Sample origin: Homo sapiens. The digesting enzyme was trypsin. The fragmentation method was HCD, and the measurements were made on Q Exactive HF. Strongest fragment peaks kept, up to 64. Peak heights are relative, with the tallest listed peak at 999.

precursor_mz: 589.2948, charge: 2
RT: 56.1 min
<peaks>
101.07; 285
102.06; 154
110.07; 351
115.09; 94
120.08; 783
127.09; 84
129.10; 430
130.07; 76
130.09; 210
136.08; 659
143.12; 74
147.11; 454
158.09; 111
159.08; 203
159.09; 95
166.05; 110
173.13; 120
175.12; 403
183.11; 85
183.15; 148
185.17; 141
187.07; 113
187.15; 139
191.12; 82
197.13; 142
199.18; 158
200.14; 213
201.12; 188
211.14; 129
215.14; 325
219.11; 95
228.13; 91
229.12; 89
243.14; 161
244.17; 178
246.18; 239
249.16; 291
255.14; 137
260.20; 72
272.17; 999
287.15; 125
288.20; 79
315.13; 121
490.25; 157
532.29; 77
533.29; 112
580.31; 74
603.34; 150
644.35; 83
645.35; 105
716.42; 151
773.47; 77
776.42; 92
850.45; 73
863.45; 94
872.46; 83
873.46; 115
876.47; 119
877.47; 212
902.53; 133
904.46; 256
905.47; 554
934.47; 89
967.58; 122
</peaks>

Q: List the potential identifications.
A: DAQM[Oxidation]LIEDVK - 0.99

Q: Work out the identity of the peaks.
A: y1 (147.11), y2 (246.18), y4 (490.25), y5 (603.34), y6 (716.42), y7 (863.45), b2 (187.07), b3 (315.13), y1-H2O (129.10), y1-NH3 (130.09), a2 (159.08), immonium Q (101.07), immonium E (102.06)

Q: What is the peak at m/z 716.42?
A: Peak at m/z 716.42, assigned y6: the last 6 residues (LIEDVK), charge 1+.

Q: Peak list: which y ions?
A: y1, y2, y4, y5, y6 and y7.

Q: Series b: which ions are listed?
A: b2 and b3.

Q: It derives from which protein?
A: Transcription elongation factor SPT6 (SUPT6H, Q7KZ85), residues 856 to 865.